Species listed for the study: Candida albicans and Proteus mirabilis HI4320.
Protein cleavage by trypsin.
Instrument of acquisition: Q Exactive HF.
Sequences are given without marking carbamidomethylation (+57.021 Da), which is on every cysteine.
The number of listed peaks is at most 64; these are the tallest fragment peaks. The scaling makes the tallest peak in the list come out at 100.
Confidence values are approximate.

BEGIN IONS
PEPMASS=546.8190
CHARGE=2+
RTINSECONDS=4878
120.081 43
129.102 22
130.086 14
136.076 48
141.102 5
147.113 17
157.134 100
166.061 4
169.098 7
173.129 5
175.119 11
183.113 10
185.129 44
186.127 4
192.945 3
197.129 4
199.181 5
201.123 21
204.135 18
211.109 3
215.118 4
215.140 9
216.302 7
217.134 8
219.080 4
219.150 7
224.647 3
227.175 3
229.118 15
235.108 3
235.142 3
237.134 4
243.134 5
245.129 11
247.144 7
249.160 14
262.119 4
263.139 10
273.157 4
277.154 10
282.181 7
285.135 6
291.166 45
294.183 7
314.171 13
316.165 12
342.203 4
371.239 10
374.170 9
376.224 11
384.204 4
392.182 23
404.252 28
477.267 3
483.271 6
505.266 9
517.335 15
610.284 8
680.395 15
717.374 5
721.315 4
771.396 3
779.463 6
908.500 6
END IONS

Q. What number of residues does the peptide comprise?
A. Its length is 10 residues.

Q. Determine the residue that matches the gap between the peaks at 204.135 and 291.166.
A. The gap is 87.031, which matches serine (S), residue mass 87.032.

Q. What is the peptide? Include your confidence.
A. ALEVYLISGK
Assignment confidence: 99%

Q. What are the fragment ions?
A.
129.102: y1-H2O
130.086: y1-NH3
136.076: imm. Y
147.113: y1
157.134: a2
173.129: IS-CO internal
183.113: IS-H2O internal
185.129: b2
199.181: LI-CO internal
201.123: IS internal
204.135: y2
211.109: EV-H2O internal
215.140: LE-CO internal
227.175: LI internal
229.118: EV internal
235.142: VY-CO internal
243.134: LE internal
249.160: YL-CO internal
263.139: VY internal
273.157: y3-H2O
277.154: YL internal
291.166: y3
314.171: b3
342.203: LEV internal
374.170: EVY-H2O internal
376.224: VYL internal
392.182: EVY internal
404.252: y4
505.266: LEVY internal
517.335: y5
680.395: y6
779.463: y7
908.500: y8

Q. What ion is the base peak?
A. The peak at m/z 157.134 is the ion a2, which here means the first 2 residues (AL), charge 1+, minus CO.